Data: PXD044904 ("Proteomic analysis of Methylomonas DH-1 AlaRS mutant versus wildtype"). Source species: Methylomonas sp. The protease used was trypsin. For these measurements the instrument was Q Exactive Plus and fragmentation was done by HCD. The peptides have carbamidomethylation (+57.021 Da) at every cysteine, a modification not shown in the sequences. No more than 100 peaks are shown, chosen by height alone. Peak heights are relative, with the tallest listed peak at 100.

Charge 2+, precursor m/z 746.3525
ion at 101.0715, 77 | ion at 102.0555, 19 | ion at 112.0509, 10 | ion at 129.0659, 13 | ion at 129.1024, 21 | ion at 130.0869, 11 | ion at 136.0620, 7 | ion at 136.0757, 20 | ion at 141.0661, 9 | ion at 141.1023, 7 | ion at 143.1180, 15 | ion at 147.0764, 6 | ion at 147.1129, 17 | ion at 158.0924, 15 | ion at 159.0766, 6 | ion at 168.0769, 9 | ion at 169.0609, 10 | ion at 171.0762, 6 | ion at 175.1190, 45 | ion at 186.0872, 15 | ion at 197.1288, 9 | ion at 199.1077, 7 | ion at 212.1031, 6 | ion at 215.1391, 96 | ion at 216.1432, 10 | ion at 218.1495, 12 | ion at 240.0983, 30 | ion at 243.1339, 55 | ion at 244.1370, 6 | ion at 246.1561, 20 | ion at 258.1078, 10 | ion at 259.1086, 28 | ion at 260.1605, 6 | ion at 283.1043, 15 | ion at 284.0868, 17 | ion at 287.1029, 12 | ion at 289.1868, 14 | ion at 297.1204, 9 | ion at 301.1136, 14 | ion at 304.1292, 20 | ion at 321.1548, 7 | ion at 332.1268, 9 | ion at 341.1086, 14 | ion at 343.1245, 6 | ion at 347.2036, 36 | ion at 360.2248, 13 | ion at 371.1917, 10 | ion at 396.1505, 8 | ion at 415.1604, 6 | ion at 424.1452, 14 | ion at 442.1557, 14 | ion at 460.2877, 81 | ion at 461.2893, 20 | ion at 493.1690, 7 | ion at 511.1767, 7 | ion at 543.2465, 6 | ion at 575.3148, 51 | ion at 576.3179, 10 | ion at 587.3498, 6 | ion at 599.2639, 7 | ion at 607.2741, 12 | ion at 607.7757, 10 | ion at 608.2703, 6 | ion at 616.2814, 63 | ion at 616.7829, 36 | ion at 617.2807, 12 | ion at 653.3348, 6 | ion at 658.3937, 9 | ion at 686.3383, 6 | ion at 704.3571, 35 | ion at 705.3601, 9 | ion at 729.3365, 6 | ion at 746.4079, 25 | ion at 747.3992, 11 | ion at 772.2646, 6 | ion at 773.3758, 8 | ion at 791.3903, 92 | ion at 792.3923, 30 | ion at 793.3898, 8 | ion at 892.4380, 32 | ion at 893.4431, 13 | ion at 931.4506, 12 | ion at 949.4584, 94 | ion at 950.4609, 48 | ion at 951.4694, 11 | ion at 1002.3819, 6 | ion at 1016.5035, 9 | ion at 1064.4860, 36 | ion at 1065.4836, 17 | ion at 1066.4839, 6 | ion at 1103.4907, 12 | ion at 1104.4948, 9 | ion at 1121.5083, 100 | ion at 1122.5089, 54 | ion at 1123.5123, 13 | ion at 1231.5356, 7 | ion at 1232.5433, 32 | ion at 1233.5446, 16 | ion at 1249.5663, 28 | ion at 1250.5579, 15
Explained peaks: [(175.1190, "y1 +R"), (246.1561, "y2 +A"), (347.2036, "y3 +T"), (460.2877, "y4 +L"), (575.3148, "y5 +D"), (704.3571, "y6 +E"), (791.3903, "y7 +S"), (892.4380, "y8 +T"), (949.4584, "y9 +G"), (1064.4860, "y10 +N[Deamidated]"), (1121.5083, "y11 +G"), (1249.5663, "y12 +Q"), (243.1339, "b2 +LE"), (371.1917, "b3 +Q"), (543.2465, "b5 +GN[Deamidated]"), (158.0924, "y1-NH3"), (773.3758, "y7-H2O"), (931.4506, "y9-H2O"), (1103.4907, "y11-H2O"), (1232.5433, "y12-NH3"), (616.2814, "y12-H2O(2+)"), (215.1391, "a2"), (141.0661, "GT-H2O internal"), (159.0766, "GT internal"), (186.0872, "QG internal"), (240.0983, "EQ-H2O internal"), (258.1078, "EQ internal"), (301.1136, "QGN[Deamidated] internal"), (101.0715, "imm Q"), (102.0555, "imm E"), (216.1432, "a2 iso1"), (244.1370, "b2 iso1"), (461.2893, "y4 iso1"), (576.3179, "y5 iso1"), (616.7829, "y12-H2O(2+) iso1"), (617.2807, "y12-H2O(2+) iso2"), (705.3601, "y6 iso1"), (792.3923, "y7 iso1"), (793.3898, "y7 iso2"), (893.4431, "y8 iso1"), (950.4609, "y9 iso1"), (951.4694, "y9 iso2"), (1065.4836, "y10 iso1"), (1066.4839, "y10 iso2"), (1104.4948, "y11-H2O iso1"), (1122.5089, "y11 iso1"), (1123.5123, "y11 iso2"), (1233.5446, "y12-NH3 iso1")]
Rank 1: LEQGN[Deamidated]GTSEDLTAR
Assignment confidence: secure, 99%
Modifications: deamidation on N5 | Formula: C59H98N18O27 | Theoretical neutral mass: 1490.6849 Da | Mass error: +3.7 ppm | Cleavages seen: 12 of 13 | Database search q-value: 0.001 | Neutral mass: 1490.690 Da | Order taken from the database: L1-E2